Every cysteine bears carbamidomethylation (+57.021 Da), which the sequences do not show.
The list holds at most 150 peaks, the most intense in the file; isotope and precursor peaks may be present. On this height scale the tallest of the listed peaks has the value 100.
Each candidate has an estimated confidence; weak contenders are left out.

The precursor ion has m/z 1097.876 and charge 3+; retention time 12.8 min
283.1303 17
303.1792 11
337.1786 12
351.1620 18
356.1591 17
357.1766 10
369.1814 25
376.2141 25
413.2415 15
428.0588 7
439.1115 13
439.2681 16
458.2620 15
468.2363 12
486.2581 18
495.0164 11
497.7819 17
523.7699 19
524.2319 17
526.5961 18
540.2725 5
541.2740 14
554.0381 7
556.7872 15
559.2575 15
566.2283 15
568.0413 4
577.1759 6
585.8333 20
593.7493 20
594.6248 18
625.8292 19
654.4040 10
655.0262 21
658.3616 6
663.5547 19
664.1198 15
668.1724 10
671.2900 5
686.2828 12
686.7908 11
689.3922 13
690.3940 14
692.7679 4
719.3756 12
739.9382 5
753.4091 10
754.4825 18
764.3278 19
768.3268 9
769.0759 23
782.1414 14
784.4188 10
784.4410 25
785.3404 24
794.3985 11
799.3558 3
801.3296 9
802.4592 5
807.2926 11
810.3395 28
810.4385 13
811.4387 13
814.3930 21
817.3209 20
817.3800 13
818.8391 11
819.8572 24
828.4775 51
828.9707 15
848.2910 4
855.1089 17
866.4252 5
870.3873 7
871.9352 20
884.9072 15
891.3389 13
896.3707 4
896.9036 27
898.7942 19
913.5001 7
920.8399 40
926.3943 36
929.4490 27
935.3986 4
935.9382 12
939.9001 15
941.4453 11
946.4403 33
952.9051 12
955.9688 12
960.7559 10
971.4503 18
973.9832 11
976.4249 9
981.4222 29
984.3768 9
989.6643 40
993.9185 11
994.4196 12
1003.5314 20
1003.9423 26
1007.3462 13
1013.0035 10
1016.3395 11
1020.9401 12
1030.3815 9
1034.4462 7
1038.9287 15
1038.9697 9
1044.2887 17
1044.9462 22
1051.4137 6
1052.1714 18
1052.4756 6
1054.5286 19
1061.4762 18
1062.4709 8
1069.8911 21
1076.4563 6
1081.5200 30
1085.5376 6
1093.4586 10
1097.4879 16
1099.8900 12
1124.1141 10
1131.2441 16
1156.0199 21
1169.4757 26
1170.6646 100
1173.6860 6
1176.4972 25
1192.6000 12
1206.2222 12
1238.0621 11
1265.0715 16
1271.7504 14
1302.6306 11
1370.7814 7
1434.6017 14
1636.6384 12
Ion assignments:
y(11): 1170.6646
y(16)(2+): 828.4775
b(15)-NH3(2+): 810.3395
y(7)-H2O: 784.4410
y(11)(2+): 585.8333
b(11)-H2O(2+): 593.7493
b(20)(2+): 1061.4762
b(13): 1434.6017
y(6): 689.3922
b(8): 817.3800
b(18)-NH3(2+): 952.9051
b(15)(2+): 818.8391
b(14)(2+): 768.3268
y(13): 1370.7814
b(20)-H2O(2+): 1052.4756
y(7): 802.4592
b(8)-H2O: 799.3558
Best hit: KKGSGEDDEEETETTPTSTVPVATIAQETLK
Est. probability: 0.60

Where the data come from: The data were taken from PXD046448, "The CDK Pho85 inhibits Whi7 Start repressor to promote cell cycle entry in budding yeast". The analysed material came from Saccharomyces cerevisiae. Anti-HA immunoprecipitation of Whi7-HA, SP3 cleanup, trypsin digestion, TiO2 phosphopeptide enrichment, Evosep One LC, timsTOF Flex ddaPASEF positive mode. Recorded for this sample: genotype: wild type; method: TiO2 phospho enrichment, timsTOF Flex ddaPASEF. The sample was digested using trypsin.